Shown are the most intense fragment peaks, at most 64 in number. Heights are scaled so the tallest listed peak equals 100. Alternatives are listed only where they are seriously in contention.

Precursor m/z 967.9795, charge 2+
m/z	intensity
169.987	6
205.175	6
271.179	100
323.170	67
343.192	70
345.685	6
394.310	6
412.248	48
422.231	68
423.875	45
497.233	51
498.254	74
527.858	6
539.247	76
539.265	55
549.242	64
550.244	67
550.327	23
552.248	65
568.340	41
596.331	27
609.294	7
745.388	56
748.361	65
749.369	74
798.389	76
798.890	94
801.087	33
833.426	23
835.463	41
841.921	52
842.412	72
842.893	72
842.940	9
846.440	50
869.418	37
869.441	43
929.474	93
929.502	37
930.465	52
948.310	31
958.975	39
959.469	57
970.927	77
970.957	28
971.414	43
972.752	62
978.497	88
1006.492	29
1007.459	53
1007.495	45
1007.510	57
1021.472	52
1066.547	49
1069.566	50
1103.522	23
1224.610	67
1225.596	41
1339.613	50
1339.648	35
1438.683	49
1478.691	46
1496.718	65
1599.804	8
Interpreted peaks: 929.474 = y7, 1066.547 = y8, 1224.610 = y10, 1339.648 = y11, 1438.683 = y12, 748.361 = y13 2+, 596.331 = b7, 869.441 = b10, 1006.492 = b11, 1478.691 = y13-NH3, 930.465 = y17-H2O 2+, 323.170 = b4-H2O, 568.340 = a7, 978.497 = a11, 958.975 = parent-H2O 2+, 959.469 = parent-NH3 2+
Top candidate: GPVSVGVDASHPSFFLYR
Assignment confidence: highly likely, 90%
Runners-up: none
Monoisotopic mass: 1933.9686 Da | Error: -12.5 ppm | Bond coverage: 6 of 17 | Residues the ladder does not order: G1-V5, A9-S10, P12-R18

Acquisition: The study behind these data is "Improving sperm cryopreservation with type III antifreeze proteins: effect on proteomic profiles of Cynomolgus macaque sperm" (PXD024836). Recorded for this sample: organism: Macaca fascicularis; material: sperm. Digestion enzyme: trypsin. Measurements were performed with timsTOF Pro as the instrument.